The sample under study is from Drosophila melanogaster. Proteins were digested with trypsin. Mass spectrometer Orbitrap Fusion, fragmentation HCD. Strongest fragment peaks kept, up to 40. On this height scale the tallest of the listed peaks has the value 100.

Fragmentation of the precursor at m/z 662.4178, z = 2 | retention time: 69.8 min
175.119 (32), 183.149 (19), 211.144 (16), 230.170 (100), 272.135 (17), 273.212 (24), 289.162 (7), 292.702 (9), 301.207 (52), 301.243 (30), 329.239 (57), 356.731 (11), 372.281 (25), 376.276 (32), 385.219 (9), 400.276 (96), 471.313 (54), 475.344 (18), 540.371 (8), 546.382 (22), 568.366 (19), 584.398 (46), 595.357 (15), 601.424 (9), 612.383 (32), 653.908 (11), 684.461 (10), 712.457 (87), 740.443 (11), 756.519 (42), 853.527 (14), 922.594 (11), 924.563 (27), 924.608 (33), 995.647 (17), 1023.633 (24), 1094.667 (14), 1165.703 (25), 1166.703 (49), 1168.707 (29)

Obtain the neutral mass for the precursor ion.
1322.821 Da, which is the difference m/z − 1.00728 multiplied by 2.

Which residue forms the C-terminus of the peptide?
R = arginine.

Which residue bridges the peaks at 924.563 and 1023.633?
The observed gap, 99.070, agrees with the residue mass of valine (V), 99.068.

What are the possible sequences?
(+229.16)-AVALQPIINR (prob. 0.99)

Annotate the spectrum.
175.119  y1
183.149  internal-PI-CO
211.144  internal-PI
230.170  intact tag
272.135  y2-NH3
273.212  a1
289.162  y2
301.207  b1
372.281  a2
385.219  y3-NH3
400.276  b2
471.313  b3
584.398  b4
595.357  y5-NH3
612.383  y5
653.908  precursor-NH3 2+
684.461  a5
712.457  b5
740.443  y6
853.527  y7
922.594  b7
924.563  y8
1023.633  y9
Probable co-eluting peptide: (+229.16)-VAPAPLAVK(+229.16), charge 2, m/z 662.44; its peaks: y1 376.276, y2 475.344, y3 546.382, b4 568.366, y5 756.519, y7 924.608, y8 995.647